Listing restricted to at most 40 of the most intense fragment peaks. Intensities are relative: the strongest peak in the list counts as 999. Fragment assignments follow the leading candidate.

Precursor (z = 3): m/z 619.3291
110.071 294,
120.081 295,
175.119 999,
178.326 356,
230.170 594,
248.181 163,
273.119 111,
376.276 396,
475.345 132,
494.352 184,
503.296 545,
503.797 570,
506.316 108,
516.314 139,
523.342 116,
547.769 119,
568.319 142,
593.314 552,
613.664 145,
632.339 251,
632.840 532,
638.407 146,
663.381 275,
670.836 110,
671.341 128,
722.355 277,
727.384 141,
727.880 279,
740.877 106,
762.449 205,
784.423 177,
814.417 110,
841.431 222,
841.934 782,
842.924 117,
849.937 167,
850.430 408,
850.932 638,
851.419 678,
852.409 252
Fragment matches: [(120.081, "immonium F"), (175.119, "y(1)"), (230.170, "cleaved tag"), (273.119, "y(2)-17"), (503.296, "y(8)^2+"), (503.797, "y(8)^2+ iso1"), (516.314, "y(4)"), (547.769, "b(7)^2+"), (593.314, "b(3)"), (632.339, "y(10)^2+"), (663.381, "y(5)"), (670.836, "b(9)^2+"), (671.341, "b(9)^2+ iso1"), (722.355, "b(4)"), (727.384, "b(10)^2+"), (762.449, "y(6)"), (841.431, "b(12)^2+")]
Peptide call: (+229.16)-FTDEESRVFLLDR, very high, 99%
Precursor error: -1.3 ppm | Explained intensity: 46% | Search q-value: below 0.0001 | Source protein: Bcl-2-associated transcription factor 1 (BCLAF1, Q9NYF8) | Measured neutral mass: 1854.965 Da

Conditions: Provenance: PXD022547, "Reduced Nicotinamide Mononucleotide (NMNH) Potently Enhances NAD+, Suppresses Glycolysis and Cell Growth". The analysed material came from Homo sapiens. The study tests whether reduced nicotinamide mononucleotide (NMNH) raises NAD+ and NADH more strongly than NMN and how it affects glycolysis, the TCA cycle and cell growth. Proteomics of human cultured cells treated with NMNH or control used TMT sixplex labelling, so each run holds a mix of conditions, apparently split into HPLC fractions. The sample: material: cultured cells. The digestion used trypsin. Recorded with HCD fragmentation (instrument: Orbitrap Fusion Lumos).